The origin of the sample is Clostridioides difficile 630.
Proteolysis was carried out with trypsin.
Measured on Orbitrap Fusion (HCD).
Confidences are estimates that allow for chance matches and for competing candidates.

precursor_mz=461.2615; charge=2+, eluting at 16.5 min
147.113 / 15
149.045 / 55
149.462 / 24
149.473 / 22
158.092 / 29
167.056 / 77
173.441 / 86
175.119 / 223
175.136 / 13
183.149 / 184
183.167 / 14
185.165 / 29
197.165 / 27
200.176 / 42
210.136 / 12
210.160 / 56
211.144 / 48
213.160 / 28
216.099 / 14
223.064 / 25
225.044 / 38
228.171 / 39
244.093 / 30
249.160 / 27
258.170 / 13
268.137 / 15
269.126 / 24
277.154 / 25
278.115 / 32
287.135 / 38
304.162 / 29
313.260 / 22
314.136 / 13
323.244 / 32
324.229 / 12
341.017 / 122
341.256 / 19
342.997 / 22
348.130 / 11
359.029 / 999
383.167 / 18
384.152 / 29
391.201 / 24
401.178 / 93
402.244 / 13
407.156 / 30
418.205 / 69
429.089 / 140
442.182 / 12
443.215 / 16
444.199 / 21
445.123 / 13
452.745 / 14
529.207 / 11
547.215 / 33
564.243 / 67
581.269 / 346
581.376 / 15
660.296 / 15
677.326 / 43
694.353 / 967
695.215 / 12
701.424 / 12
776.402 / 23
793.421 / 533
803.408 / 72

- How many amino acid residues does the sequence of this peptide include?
  7 residues in total.

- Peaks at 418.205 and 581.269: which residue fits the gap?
  For a gap of 163.064, the match is tyrosine (Y), with residue mass 163.063.

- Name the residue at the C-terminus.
  That is arginine (R).

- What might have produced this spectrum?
  KVIYNER - firm, 99%

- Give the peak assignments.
    175.119 y1 +R
  304.162 y2 +E
  418.205 y3 +N
  581.269 y4 +Y
  694.353 y5 +I
  793.421 y6 +V
  228.171 b2 +KV
  341.256 b3 +I
  158.092 y1-NH3
  287.135 y2-NH3
  401.178 y3-NH3
  564.243 y4-NH3
  677.326 y5-NH3
  776.402 y6-NH3
  210.160 b2-H2O
  211.144 b2-NH3
  323.244 b3-H2O
  324.229 b3-NH3
  200.176 a2
  313.260 a3
  452.745 p-NH3 2+
  185.165 internal-VI-CO
  213.160 internal-VI
  216.099 internal-NE-CO
  244.093 internal-NE
  249.160 internal-IY-CO
  277.154 internal-IY
  278.115 internal-YN
  391.201 internal-IYN
  407.156 internal-YNE

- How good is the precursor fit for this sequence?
  Taking 461.2613 as the calculated m/z, the error equals +0.5 ppm.

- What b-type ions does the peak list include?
  b2 and b3.